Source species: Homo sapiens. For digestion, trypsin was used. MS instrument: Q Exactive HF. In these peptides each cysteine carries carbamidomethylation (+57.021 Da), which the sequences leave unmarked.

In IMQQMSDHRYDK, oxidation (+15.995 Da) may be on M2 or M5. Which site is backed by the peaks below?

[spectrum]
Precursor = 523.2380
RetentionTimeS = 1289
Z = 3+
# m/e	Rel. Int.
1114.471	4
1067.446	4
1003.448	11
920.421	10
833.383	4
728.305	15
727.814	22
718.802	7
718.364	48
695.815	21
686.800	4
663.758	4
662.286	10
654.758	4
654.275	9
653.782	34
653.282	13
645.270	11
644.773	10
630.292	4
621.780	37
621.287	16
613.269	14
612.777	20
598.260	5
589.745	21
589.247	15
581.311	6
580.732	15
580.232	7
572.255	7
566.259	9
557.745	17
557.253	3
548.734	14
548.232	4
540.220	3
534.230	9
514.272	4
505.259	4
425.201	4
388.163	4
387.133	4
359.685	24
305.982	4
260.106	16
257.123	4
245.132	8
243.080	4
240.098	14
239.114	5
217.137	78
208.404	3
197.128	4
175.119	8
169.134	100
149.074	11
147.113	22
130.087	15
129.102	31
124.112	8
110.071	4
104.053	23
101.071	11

The modification is assigned to M5: IMQQM[Oxidation]SDHRYDK. b2+ at 245.132, y8++ at 534.230 and y10++ at 662.286 can be matched with the modification on M5, but not with it on M2.

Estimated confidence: very high
Ions assigned: 101.071 is imm Q, 104.053 is imm M, 110.071 is imm H, 129.102 is y1-H2O+, 130.087 is y1-NH3+, 147.113 is y1+, 217.137 is a2+, 245.132 is b2+, 257.123 is int QQ, 260.106 is int MQ, 359.685 is y5++, 388.163 is int MQQ, 425.201 is y3+, 534.230 is y8++, 566.259 is y9-CH4SO++, 572.255 is b9++, 581.311 is y4+, 589.247 is y9-H2O++, 589.745 is y9-NH3++, 598.260 is y9++, 630.292 is y10-CH4SO++, 644.773 is b10-H2O++, 645.270 is b10-NH3++, 653.282 is y10-H2O++, 653.782 is b10++, 662.286 is y10++, 695.815 is y11-CH4SO++, 718.364 is y5+, 718.802 is y11-H2O++, 727.814 is y11++, 833.383 is y6+, 920.421 is y7+, 1067.446 is y8+